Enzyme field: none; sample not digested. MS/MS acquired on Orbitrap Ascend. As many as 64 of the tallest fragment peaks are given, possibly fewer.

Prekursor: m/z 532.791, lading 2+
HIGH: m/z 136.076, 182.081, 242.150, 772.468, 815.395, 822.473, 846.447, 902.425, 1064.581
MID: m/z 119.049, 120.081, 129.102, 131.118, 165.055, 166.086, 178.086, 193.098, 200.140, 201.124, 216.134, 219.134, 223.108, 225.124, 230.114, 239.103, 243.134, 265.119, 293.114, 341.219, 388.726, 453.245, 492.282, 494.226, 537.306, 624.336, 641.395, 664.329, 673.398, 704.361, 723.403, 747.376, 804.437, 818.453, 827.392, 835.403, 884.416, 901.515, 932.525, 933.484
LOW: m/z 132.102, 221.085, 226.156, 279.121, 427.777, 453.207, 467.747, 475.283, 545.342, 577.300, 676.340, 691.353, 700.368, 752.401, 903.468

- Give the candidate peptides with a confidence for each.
  YEVQRAVSL
ID confidence: 0.99

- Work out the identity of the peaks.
  1064.581 is prec, 136.076 is Y immonium, 772.468 is y(7), 846.447 is b(7), 265.119 is a(2), 933.484 is b(8), 219.134 is y(2), 293.114 is b(2), 747.376 is b(6), 673.398 is y(6), 901.515 is y(8), 818.453 is a(7), 201.124 is y(2)-H2O, 132.102 is y(1), 545.342 is y(5), 676.340 is b(5)
Further peaks fit a co-eluting peptide: YSDKYGLGY (2+, m/z 533.25): 182.081 is y(1), 239.103 is y(2), 494.226 is b(4), 700.368 is y(6), 815.395 is y(7), 827.392 is b(7), 884.416 is b(8), 902.425 is y(8)